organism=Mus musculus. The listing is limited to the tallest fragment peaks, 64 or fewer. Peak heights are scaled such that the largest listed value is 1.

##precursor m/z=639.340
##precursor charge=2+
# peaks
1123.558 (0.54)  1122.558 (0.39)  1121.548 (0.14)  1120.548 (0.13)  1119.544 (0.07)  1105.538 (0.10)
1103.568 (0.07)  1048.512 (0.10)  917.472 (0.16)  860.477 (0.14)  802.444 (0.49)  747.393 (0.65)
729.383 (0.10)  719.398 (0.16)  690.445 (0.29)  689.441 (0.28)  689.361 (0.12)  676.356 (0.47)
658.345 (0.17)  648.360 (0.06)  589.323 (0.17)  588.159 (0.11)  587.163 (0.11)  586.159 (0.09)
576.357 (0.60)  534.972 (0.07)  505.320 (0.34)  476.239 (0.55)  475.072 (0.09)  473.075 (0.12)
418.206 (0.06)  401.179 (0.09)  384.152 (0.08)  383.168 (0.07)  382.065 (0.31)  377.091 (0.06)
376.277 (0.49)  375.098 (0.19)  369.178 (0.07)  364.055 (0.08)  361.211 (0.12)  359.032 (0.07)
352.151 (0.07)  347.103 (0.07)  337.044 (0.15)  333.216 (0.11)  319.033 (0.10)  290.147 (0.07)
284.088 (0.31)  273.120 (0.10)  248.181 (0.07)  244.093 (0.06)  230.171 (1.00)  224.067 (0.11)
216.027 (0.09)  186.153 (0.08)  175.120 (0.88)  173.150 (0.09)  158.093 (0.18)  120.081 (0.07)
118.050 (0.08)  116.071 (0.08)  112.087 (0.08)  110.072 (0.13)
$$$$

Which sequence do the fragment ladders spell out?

Charge 2+ and m/z 639.340 put the neutral mass of the precursor at 1276.665 Da.

y ladder, starting at 19.018 for water plus a proton, read from the C-terminus:
y1 175.120: +156.102 = R
y2 290.147: +115.027 = D
y3 418.206: +128.059 = Q
y? 689.361: +271.155 = residues left unassigned
y? 802.444: +113.083 = L/I
y? 917.472: +115.028 = tentatively D
What is left from the last y ion to MH+: 360.20 = M with the terminal +229.16

b series, reading in from the N-terminus, initial value a proton (1.007):
b1 361.211: +360.204 = M with the terminal +229.16
b2 476.239: +115.028 = tentatively D
b3 589.323: +113.084 = L/I
b4 676.356: +87.033 = S
b5 747.393: +71.037 = A
b6 860.477: +113.084 = L/I
b8 1103.568: +243.091 = maybe D + Q, or E + N, or G + W; order not shown
The gap from the last b ion to the whole peptide (MH+, less water) is 156.09, which corresponds to R

The steps fix (tmt)-M<115.028>LSALQDR, where a mass stands for residues that they leave open. I and L are not distinguished.

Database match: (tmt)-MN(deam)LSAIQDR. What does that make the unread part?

115.028: N(deam), 115.027 by calculation
Calculated mass 1276.665 Da; observed 1276.665 Da.

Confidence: 0.99
Explained peaks:
y1: 175.120
y2: 290.147
y3: 418.206
y6: 689.361
y7: 802.444
y8: 917.472
b1: 361.211
b2: 476.239
b3: 589.323
b4: 676.356
b5: 747.393
b6: 860.477
b8: 1103.568
y1-NH3: 158.093
y2-NH3: 273.120
y3-NH3: 401.179
b4-H2O: 658.345
b5-H2O: 729.383
a1: 333.216
a4: 648.360
a5: 719.398
immonium R-NH3: 112.087
tag ion: 230.171